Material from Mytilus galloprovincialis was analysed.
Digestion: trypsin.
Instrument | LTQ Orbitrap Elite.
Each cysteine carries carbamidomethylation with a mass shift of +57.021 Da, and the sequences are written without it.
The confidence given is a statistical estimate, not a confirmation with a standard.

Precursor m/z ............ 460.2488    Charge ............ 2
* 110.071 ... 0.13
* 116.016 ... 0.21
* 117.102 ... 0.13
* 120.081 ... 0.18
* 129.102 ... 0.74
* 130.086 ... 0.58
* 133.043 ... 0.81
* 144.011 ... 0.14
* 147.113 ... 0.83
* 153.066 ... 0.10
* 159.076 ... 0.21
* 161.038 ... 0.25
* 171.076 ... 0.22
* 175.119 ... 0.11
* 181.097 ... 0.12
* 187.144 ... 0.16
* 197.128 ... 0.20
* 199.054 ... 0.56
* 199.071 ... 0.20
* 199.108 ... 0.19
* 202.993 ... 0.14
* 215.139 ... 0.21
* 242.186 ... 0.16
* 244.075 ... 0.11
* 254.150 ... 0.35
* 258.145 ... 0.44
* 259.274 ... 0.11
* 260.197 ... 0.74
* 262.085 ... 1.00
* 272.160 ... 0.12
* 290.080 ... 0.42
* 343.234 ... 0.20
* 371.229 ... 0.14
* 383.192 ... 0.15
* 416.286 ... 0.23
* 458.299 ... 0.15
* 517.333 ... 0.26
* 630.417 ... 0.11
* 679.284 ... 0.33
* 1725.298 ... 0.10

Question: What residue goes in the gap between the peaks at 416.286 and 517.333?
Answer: The observed gap, 101.047, agrees with the residue mass of threonine (T), 101.048.

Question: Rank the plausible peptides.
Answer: CELTGVLK (99%)

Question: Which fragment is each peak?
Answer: y1 +K = 147.113, y2 +L = 260.197, y4 +GV = 416.286, y5 +T = 517.333, y6 +L = 630.417, b2 +CE = 290.080, y1-H2O = 129.102, y1-NH3 = 130.086, y2-H2O = 242.186, y7-H2O(2+) = 371.229, a1 = 133.043, a2 = 262.085, int TG = 159.076, int LT-CO = 187.144, int LT-H2O = 197.128, int LT = 215.139, int LTG-H2O = 254.150, int TGV = 258.145, int LTG = 272.160

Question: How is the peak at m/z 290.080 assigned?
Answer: m/z 290.080, ion b2, the first 2 residues (CE), charge 1+.

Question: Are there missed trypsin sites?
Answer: The peptide contains none.

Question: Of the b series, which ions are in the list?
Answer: b2.